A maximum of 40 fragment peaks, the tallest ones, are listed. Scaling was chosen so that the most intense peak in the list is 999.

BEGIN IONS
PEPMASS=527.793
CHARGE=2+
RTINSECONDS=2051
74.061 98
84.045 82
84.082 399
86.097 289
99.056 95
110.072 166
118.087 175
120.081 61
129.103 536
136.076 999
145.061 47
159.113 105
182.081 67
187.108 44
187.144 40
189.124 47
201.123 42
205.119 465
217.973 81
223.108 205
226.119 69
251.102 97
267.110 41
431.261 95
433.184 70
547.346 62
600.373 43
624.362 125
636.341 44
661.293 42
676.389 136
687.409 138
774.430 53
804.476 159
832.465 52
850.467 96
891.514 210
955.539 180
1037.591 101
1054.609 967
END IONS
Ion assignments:
118.087  y1 +V
205.119  y2 +S
547.346  y5 +KTI
676.389  y6 +E
804.476  y7 +K
891.514  y8 +S
251.102  b2 +YS
636.341  b5 +KEK
850.467  b7 +TI
187.108  y2-H2O
832.465  b7-H2O
223.108  a2
201.123  IS internal
74.061  imm(T)
84.045  imm(E-H2O)
84.082  imm(K-NH3)
86.097  imm(L/I)
136.076  imm(Y)
Proposed sequence: YSKEKTISV
Conf.: very high, 99%
Elemental formula: C47H79N11O16
Theoretical neutral mass: 1053.5706 Da
Share of listed intensity explained: 54%
Bonds covered: 7 of 8
Source protein: Formin-binding protein 4 (FNBP4, Q8N3X1)
Protein positions: 278-286
Residues the ladder does not order: T6-I7

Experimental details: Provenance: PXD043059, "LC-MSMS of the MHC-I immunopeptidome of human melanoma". The biological source of the sample is Homo sapiens. Recorded for this sample: extract: MHC class I immunoprecipitated peptides. Enzyme field: none; sample not digested. Analysis was carried out on orbitrap.